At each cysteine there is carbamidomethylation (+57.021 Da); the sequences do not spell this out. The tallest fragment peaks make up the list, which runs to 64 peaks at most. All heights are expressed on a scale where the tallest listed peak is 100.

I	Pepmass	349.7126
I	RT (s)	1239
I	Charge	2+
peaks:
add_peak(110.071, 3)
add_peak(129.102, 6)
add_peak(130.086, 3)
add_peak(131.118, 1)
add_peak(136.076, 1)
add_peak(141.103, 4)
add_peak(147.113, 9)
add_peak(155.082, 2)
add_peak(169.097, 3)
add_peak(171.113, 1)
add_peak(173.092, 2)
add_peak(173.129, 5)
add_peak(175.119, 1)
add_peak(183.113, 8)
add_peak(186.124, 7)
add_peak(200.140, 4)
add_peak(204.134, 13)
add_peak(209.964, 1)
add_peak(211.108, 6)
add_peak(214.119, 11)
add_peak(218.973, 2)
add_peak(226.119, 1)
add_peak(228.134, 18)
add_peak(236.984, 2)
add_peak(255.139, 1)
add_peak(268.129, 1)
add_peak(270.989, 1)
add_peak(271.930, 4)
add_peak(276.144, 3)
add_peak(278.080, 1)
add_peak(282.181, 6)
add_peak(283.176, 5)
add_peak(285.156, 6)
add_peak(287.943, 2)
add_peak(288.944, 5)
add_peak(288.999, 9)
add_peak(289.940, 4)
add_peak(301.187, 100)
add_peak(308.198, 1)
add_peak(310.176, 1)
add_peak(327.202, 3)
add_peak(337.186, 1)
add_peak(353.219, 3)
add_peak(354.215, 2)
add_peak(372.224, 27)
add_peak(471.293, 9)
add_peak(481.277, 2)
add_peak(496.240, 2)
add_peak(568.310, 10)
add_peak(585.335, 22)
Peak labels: 129.102 is y1-H2O; 130.086 is y1-NH3; 141.103 is internal AP-CO; 147.113 is y1; 155.082 is internal PG; 169.097 is internal AP; 171.113 is internal VA; 186.124 is y2-H2O; 200.140 is a2; 204.134 is y2; 211.108 is b2-NH3; 214.119 is internal NV; 226.119 is internal APG; 228.134 is b2; 283.176 is y3-H2O; 285.156 is internal NVA; 301.187 is y3; 310.176 is b3-NH3; 327.202 is b3; 354.215 is y4-H2O; 372.224 is y4; 471.293 is y5; 568.310 is y6-NH3; 585.335 is y6
Peptide call: INVAPGK
Confidence: 99%
Competing matches: none in contention
Mods: none | Formula: C31H55N9O9 | Precursor mass error: -2.3 ppm | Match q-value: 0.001 | Protein match: Keratin, type I cytoskeletal 9 (KRT9, P35527) | Protein's organism: Homo sapiens | Measured neutral mass: 697.411 Da | Specificity: one end was not made by the enzyme | Order not fixed by the main ion series: none

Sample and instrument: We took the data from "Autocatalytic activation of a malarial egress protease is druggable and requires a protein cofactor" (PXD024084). Source species: Plasmodium falciparum 3D7. Protein cleavage by trypsin. Instrument = Orbitrap Fusion Lumos; fragmentation = HCD.